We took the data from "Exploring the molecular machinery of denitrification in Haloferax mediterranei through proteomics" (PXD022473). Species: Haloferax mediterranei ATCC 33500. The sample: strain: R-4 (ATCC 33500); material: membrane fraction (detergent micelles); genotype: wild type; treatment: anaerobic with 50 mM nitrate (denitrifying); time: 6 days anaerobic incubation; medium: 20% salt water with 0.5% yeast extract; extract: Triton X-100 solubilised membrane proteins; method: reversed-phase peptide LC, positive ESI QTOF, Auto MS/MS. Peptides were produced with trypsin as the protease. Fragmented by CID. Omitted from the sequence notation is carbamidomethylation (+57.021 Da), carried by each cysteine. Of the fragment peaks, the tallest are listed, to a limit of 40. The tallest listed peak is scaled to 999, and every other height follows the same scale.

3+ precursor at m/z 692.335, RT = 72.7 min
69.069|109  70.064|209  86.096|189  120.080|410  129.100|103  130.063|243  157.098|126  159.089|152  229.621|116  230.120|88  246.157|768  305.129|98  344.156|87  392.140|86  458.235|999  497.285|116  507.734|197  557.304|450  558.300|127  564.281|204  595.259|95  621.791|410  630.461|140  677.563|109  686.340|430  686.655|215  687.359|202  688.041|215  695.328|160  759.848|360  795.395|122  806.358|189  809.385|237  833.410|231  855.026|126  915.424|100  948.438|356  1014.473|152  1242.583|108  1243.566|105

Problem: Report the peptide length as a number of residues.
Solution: 17 residues.

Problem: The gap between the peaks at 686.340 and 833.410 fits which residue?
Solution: The separation is 147.070, consistent with phenylalanine (F) at residue mass 147.068.

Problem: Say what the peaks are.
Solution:
70.064 immonium P
86.096 immonium L/I
120.080 immonium F
159.089 immonium W
229.621 y4^2
246.157 y2
344.156 y3-17
458.235 y4
497.285 b4
507.734 b8^2
557.304 y5
564.281 b9^2
621.791 b10^2
686.340 y6
686.655 parent-17^3
695.328 b11^2
759.848 b12^2
809.385 b13^2
833.410 y7
915.424 b15^2
948.438 y8
1014.473 b8
1242.583 b10

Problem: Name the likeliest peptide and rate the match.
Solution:
1. KRPDWTDDLDFEVPDAR | 99%

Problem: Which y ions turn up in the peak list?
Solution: y2, y4, y5, y6, y7 and y8.

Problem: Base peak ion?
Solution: m/z 458.235: y4, the last 4 residues (PDAR), charge 1+.

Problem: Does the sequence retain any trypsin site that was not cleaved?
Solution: 1: after K1.

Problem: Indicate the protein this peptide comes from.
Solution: 4Fe-4S dicluster domain-containing protein (hdrD, I3R150), residues 420 to 436.